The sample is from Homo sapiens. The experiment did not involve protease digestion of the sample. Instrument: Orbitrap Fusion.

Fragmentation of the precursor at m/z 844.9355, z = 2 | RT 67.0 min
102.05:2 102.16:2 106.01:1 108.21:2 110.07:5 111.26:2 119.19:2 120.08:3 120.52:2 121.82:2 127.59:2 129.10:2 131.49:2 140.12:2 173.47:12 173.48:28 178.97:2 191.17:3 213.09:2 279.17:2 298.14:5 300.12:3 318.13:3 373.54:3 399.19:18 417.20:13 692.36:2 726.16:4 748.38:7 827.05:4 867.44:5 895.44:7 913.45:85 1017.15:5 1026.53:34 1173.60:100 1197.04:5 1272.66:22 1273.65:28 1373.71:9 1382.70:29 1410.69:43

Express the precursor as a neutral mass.
It is 1687.856 Da, since (m/z − 1.00728) × 2 gives that value.

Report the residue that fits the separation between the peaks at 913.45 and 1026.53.
The observed gap, 113.08, agrees with the residue mass of leucine or isoleucine (L/I), 113.08.

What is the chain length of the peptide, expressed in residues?
The peptide is 14 residues long.

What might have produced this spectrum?
VSETVFLPREDHLF (confident, 99%)

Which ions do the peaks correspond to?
{"Imm-E": 102.05, "Imm-H": 110.07, "Imm-F": 120.08, "y2": 279.17, "b3-H2O": 298.14, "int SET-H2O": 300.12, "int SET": 318.13, "b4-H2O": 399.19, "b4": 417.20, "y7-H2O": 895.44, "y7": 913.45, "y8": 1026.53, "y9": 1173.60, "y10": 1272.66, "b11": 1273.65, "y11": 1373.71, "a12": 1382.70, "b12": 1410.69}

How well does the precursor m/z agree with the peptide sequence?
Expected m/z 844.9358; deviation -0.3 ppm.

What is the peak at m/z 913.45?
The ion y7 gives the peak at m/z 913.45; it corresponds to the last 7 residues (PREDHLF), charge 1+.